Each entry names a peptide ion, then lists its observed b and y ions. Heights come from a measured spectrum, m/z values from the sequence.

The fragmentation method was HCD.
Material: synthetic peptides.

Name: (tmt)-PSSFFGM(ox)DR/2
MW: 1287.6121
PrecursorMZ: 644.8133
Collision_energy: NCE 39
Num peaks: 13
175.119 100 y1
290.146 18 y2
414.255 12 b2
494.203 1 y4
501.287 21 b3
641.271 2 y5
648.355 38 b4
795.424 16 b5
852.445 20 b6
875.372 1 y7
962.404 1 y8
999.481 1 b7
1114.508 2 b8

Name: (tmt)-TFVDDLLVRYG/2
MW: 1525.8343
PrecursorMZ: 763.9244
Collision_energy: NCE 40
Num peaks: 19
239.103 10 y2
331.218 31 b1
395.204 14 y3
478.286 27 b2
494.272 9 y4
577.355 12 b3
607.356 6 y5
644.877 6 b9^2+
692.382 29 b4
720.440 78 y6
726.408 1 b10^2+
807.409 100 b5
835.467 41 y7
920.493 43 b6
950.494 8 y8
1033.577 18 b7
1049.563 7 y9
1132.645 4 b8
1196.631 11 y10

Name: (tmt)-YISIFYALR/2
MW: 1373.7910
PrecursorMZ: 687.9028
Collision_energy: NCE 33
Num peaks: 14
175.119 100 y1
288.203 14 y2
393.234 80 b1
506.318 39 b2
522.303 9 y4
593.350 18 b3
706.434 42 b4
782.456 13 y6
853.502 63 b5
869.488 60 y7
982.572 48 y8
1016.565 31 b6
1087.603 48 b7
1200.687 20 b8

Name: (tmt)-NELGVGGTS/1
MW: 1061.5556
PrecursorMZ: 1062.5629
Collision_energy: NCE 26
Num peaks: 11
344.213 12 b1
473.256 41 b2
477.230 1 y6
586.340 62 b3
590.314 3 y7
643.361 49 b4
719.357 2 y8
742.430 100 b5
799.451 34 b6
856.473 26 b7
957.520 44 b8

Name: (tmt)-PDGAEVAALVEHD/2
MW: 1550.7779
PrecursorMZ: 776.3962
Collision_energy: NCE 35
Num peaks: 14
271.104 97 y2
400.146 22 y3
442.250 39 b2
499.215 10 y4
570.308 9 b4
612.299 4 y5
699.351 41 b5
709.878 5 b12^2+
798.419 39 b6
869.457 47 b7
940.494 100 b8
1053.578 61 b9
1152.646 22 b10
1281.689 22 b11

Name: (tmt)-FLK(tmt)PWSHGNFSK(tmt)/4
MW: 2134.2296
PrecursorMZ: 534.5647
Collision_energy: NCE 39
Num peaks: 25
305.692 2 y3^2+
376.276 38 y1
377.239 9 b1
424.294 60 b3^2+
452.273 9 b7^3+
459.753 6 y6^2+
463.308 65 y2
471.280 18 b8^3+
472.820 6 b4^2+
490.323 6 b2
503.269 3 y7^2+
509.294 11 b9^3+
549.312 3 y10^3+
558.317 2 b10^3+
565.860 41 b5^2+
609.376 100 b6^2+
610.376 52 y3
644.835 3 y9^2+
677.905 8 b7^2+
706.416 4 b8^2+
724.419 36 y4
763.438 7 b9^2+
781.441 35 y5
823.464 2 y10^2+
847.581 4 b3

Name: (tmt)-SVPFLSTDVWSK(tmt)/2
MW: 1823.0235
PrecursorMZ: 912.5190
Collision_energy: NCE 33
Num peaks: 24
317.202 49 b1
376.276 18 y1
416.271 100 b2
463.308 23 y2
513.323 2 b3
649.387 23 y3
660.392 12 b4
704.887 5 y10^2+
748.456 26 y4
754.422 3 y11^2+
773.476 13 b5
860.508 5 b6
863.482 6 y5
961.556 2 b7
964.530 7 y6
1051.562 16 y7
1076.583 13 b8
1164.646 6 y8
1175.651 6 b9
1311.715 3 y9
1361.730 3 b10
1408.767 38 y10
1448.762 1 b11
1507.836 2 y11

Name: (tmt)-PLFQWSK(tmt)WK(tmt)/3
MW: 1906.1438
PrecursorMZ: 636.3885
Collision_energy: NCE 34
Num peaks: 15
376.276 100 y1
440.307 52 b2
460.310 19 y3^2+
503.826 35 y4^2+
562.355 69 y2
587.375 54 b3
596.866 54 y5^2+
660.895 41 y6^2+
673.405 43 b7^2+
715.434 31 b4
734.429 44 y7^2+
766.445 20 b8^2+
790.971 17 y8^2+
901.513 9 b5
1006.645 13 y4

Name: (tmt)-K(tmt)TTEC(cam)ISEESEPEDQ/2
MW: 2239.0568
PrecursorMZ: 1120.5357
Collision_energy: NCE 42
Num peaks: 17
147.076 55 y1
262.103 91 y2
391.146 14 y3
488.199 100 y4
587.428 88 b1
639.860 93 b7^2+
688.476 26 b2
704.381 76 b8^2+
768.903 52 b9^2+
789.523 17 b3
812.419 12 b10^2+
918.566 55 b4
1078.597 52 b5
1191.681 17 b6
1278.713 10 b7
1407.755 12 b8
1536.798 5 b9

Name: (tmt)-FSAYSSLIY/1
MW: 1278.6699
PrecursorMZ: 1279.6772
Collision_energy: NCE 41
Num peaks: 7
377.239 60 b1
464.271 100 b2
535.308 79 b3
698.371 48 b4
785.403 38 b5
872.435 15 b6
985.519 1 b7

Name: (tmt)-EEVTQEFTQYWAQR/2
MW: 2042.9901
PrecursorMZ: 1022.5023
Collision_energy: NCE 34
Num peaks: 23
175.119 76 y1
303.178 16 y2
359.213 65 b1
374.215 24 y3
488.255 100 b2
560.294 20 y4
587.324 55 b3
688.371 32 b4
723.357 39 y5
816.430 23 b5
851.416 10 y6
945.473 41 b6
952.464 15 y7
1092.541 14 b7
1099.532 22 y8
1193.589 9 b8
1228.575 8 y9
1321.647 9 b9
1356.633 7 y10
1457.681 13 y11
1484.711 5 b10
1556.749 7 y12
1685.792 4 y13

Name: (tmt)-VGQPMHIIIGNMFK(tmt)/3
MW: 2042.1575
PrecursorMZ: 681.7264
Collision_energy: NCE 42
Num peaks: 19
329.239 6 b1
376.276 46 y1
386.260 8 b2
440.239 79 b6^2+
469.770 4 y6^2+
496.781 13 b7^2+
514.319 84 b3
523.344 22 y2
553.323 3 b8^2+
611.371 9 b4
638.376 2 b10^2+
654.385 10 y3
742.412 100 b5
768.428 5 y4
825.449 24 y5
879.471 10 b6
938.533 15 y6
1051.617 8 y7
1164.701 2 y8

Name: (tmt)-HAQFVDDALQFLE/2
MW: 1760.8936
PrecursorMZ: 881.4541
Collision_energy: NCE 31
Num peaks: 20
148.060 3 y1
261.145 5 y2
367.229 4 b1
408.213 3 y3
438.266 4 b2
464.248 6 b6^2+
521.761 65 b7^2+
536.271 2 y4
557.280 100 b8^2+
566.325 8 b3
613.822 18 b9^2+
677.851 22 b10^2+
713.393 8 b4
751.385 9 b11^2+
812.462 8 b5
927.489 5 b6
1042.516 8 b7
1113.553 14 b8
1226.637 12 b9
1354.695 5 b10